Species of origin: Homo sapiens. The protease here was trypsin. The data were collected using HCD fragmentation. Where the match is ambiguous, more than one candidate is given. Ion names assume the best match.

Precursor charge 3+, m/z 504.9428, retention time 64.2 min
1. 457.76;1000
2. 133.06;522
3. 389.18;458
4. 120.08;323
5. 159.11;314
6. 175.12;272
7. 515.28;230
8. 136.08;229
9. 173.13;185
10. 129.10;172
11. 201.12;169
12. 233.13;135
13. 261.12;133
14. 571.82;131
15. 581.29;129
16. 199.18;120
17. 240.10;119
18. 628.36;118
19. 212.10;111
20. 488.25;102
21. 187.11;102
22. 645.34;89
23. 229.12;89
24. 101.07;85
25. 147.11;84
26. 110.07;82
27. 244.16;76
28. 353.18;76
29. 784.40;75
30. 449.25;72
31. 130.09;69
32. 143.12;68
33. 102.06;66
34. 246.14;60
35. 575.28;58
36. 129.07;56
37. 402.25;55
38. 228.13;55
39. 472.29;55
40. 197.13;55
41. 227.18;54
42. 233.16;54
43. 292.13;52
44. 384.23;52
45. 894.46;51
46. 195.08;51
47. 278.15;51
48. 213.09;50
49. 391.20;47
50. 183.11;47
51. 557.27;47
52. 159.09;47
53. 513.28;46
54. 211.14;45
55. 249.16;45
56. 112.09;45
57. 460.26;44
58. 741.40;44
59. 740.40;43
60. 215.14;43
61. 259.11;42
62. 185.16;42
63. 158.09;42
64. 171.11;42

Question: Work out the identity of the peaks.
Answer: a1 = 101.07, Imm-E = 102.06, Imm-R-NH3 = 112.09, y1-NH3 = 158.09, y1 = 175.12, b2-H2O = 240.10, b3-H2O = 353.18, y3-H2O = 384.23, y3 = 402.25, y7-NH3 2+ = 449.25, y7 2+ = 457.76, y4-H2O = 513.28, y8 2+ = 515.28, y9 2+ = 571.82, b5-H2O = 581.29, y10 2+ = 628.36, y5 = 645.34, y6-NH3 = 784.40

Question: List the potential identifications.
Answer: QELLDIRNELNR
Match confidence: confident, 99%

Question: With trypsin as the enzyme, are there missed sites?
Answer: Uncut after R7; total 1.

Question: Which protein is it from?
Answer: Centrosomal protein of 120 kDa (CEP120, Q8N960), residues 898 to 909.

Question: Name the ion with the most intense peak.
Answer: The signal at m/z 457.76 corresponds to y7 2+, namely the last 7 residues (IRNELNR), charge 2+.

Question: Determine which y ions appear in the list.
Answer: y1, y3, y5, y7, y8, y9 and y10.